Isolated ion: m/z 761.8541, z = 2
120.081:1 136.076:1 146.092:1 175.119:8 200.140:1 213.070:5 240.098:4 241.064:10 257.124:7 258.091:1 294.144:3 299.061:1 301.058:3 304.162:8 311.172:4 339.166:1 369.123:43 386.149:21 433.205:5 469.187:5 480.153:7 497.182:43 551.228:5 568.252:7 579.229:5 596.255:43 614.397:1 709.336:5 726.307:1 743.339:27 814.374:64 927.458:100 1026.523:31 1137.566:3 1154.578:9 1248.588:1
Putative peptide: C(+39.99)PQQVIAFYEER
Reliability: more likely than not
Precursor neutral mass: 1521.694 Da
Annotated peaks:
120.081 1 imm. F
136.076 1 imm. Y
146.092 1 n/a
175.119 8 y1
200.140 1 n/a
213.070 5 a2
240.098 4 n/a
241.064 10 b2
257.124 7 internal QQ
258.091 1 n/a
294.144 3 n/a
299.061 1 n/a
301.058 3 n/a
304.162 8 y2
311.172 4 n/a
339.166 1 n/a
369.123 43 b3
386.149 21 n/a
433.205 5 y3
469.187 5 a4
480.153 7 b4-NH3
497.182 43 b4
551.228 5 n/a
568.252 7 a5
579.229 5 b5-NH3
596.255 43 b5
614.397 1 n/a
709.336 5 b6
726.307 1 y5-NH3
743.339 27 y5
814.374 64 y6
927.458 100 n/a
1026.523 31 y8
1137.566 3 y9-NH3
1154.578 9 y9
1248.588 1 n/a

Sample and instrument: The study's record names Spodoptera frugiperda and Trichoplusia ni. Conditions of this sample: strain: High Five; material: cells; extract: tryptic peptides, high pH reversed-phase prefractionated; method: MaxQuant Andromeda peak list, HCD FTMS. The proteins had been digested by trypsin. The peak lists were processed by MaxQuant, which moves fragments of known charge to their 1+ m/z.